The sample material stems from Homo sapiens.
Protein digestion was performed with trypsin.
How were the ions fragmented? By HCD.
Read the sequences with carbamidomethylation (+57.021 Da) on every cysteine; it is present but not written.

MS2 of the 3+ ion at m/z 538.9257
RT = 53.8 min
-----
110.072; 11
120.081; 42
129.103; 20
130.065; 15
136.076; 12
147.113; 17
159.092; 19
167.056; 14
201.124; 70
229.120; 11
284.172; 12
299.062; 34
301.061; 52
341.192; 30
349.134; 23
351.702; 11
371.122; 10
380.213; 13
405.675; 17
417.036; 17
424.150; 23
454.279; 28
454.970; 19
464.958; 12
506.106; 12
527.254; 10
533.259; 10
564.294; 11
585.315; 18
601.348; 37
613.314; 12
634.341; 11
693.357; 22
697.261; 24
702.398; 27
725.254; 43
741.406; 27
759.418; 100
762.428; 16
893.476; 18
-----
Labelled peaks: 110.072 = imm H | 120.081 = imm F | 129.103 = y1-H2O | 147.113 = y1 | 159.092 = imm W | 284.172 = y2 | 341.192 = y3 | 351.702 = y6^2 | 380.213 = y7^2 | 424.150 = b5-H2O | 454.279 = y4 | 601.348 = y5 | 702.398 = y6 | 725.254 = b7-H2O | 741.406 = y7-H2O | 759.418 = y7
Potential peptides:
1) (pyro)-QGDTGDWIGTFLGHK (0.99)
Modified residues: cyclisation to pyroglutamate on the N-terminus; Formula: C73H103N19O23; Monoisotopic mass: 1613.7474 Da; Error: +4.9 ppm; Share of listed intensity explained: 50%; Taxon: Homo sapiens; Measured neutral mass: 1613.755 Da; Order taken from the database: Q1-I8